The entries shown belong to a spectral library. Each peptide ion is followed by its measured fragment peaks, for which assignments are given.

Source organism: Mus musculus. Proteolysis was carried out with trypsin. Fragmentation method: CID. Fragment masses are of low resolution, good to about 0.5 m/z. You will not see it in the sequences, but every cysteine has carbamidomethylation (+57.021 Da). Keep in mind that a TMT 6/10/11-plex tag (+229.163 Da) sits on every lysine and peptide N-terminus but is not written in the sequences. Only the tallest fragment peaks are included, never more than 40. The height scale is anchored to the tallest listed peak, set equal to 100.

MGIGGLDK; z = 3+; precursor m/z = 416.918
229.04 1
246.17 4 y2^2+
286.11 1
302.75 8 y3^2+
323.14 5 b5^2+
331.21 4 y4^2+
343.13 3
359.72 4 y5^2+
365.70 8
376.22 20 y1
377.31 2 y1 iso1
379.76 100 b6^2+
380.99 1
393.57 1
398.83 2
404.92 1
410.88 20 precursor-H2O^3+
436.60 1
437.30 14 b7^2+
463.21 2
473.16 2 y2-H2O
490.12 1
491.12 63 y2
492.16 9 y2 iso1
531.10 6 b3
532.06 1 b3 iso1
588.29 4 b4
623.04 1
645.07 29 b5
646.04 6 b5 iso1
758.14 2 b6
Confidence in the match: secure

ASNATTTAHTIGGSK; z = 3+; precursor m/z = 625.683
227.14 6
244.11 4
272.17 11
341.18 6
366.19 6
376.28 5 y1
384.18 43
401.19 16 y10^3+
455.92 4
491.32 4 y8-H2O^2+
520.43 10 y3
542.77 14 b9^2+
560.29 4 y4-NH3
571.25 6
572.66 4
573.48 4
577.22 29 y4
578.33 4 y4 iso1
579.37 5
584.26 11 b10-H2O^2+
590.64 16
593.23 26 b10^2+
593.95 6
599.40 8
604.78 8
607.35 16
608.59 7
613.72 9
616.72 22
619.67 100 precursor-H2O^3+
640.76 16 b11-H2O^2+
649.76 9 b11^2+
678.33 15 b12^2+ or y12-H2O^2+
690.45 18 y5
791.29 10 y6
849.43 11
859.91 4
947.29 7 b8
978.39 10
979.56 4
Confidence in the match: secure